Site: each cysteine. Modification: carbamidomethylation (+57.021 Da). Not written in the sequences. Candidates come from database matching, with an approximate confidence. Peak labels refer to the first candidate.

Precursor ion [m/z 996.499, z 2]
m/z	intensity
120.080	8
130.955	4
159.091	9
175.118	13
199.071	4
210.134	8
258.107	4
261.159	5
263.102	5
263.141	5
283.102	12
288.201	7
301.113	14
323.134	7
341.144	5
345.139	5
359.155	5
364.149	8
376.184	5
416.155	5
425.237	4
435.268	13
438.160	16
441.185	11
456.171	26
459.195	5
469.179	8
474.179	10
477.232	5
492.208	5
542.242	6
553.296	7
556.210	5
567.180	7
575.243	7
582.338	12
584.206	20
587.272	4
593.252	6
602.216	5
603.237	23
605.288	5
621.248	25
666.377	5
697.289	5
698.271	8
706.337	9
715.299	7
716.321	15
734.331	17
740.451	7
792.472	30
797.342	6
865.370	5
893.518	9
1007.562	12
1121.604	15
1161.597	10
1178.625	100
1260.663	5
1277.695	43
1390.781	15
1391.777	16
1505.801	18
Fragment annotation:
175.12: y1
288.20: y2
435.27: y3
582.34: y4
792.47: y6
893.52: y7
1007.56: y8
1121.60: y9
1178.63: y10
1277.70: y11
1390.78: y12
1505.80: y13
301.11: b3
602.22: b5
715.30: b6
1161.60: y10-NH3
1260.66: y11-NH3
283.10: b3-H2O
469.18: b4-H2O
584.21: b5-H2O
697.29: b6-H2O
698.27: b6-NH3
797.34: b7-NH3
261.16: internal IF
416.16: internal NWD
120.08: imm. F
159.09: imm. W
1391.78: y12 13C
Potential peptides:
* EGNWDLVGNNTPIFFIR 99%
Bond coverage: 13 of 16 | From protein: Catalase (LOC116300772, A0A6P8IFP3) | Position in protein: 137-153 | Observed mass: 1990.983 Da

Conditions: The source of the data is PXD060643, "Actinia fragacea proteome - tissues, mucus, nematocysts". Organism of origin: Actinia fragacea. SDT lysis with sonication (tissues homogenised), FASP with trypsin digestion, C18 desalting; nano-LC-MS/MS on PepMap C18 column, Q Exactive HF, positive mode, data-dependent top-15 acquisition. Experimental condition: extract: SDT buffer protein extract, trypsin digest. The protease used was trypsin. Instrument and fragmentation method: Q Exactive HF, HCD.